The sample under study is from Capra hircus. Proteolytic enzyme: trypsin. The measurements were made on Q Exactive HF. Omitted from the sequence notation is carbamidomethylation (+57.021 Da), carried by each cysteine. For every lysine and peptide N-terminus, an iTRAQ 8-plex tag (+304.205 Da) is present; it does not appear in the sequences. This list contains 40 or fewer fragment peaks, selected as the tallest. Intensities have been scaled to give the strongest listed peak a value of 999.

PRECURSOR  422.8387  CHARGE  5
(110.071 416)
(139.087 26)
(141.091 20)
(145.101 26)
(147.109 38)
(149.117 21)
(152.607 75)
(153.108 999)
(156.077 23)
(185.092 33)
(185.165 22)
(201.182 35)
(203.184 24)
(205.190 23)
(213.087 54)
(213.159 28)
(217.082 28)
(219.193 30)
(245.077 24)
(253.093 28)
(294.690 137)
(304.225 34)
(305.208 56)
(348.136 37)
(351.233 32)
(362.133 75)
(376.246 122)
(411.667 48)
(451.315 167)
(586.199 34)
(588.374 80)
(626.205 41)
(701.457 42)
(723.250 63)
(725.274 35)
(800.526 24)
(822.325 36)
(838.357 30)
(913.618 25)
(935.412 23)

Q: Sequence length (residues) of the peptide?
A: Its length is 13 residues.

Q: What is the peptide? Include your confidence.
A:
1) APDEEDHVLVLHK, 0.99

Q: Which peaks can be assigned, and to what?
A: 451.315 (y1) | 588.374 (y2) | 294.690 (y2²⁺) | 701.457 (y3) | 351.233 (y3²⁺) | 800.526 (y4) | 305.208 (y5³⁺) | 376.246 (b1) | 586.199 (int(PDEED)) | 723.250 (int(PDEEDH)) | 110.071 (immonium H)

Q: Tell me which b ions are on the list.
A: b1.

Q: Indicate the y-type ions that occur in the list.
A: y1, y2, y3, y4 and y5.

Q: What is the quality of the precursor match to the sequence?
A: We calculate m/z 422.8409, so the error is -5.1 ppm.

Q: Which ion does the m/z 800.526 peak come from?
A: What appears at m/z 800.526 is y4, namely the last 4 residues (VLHK), charge 1+.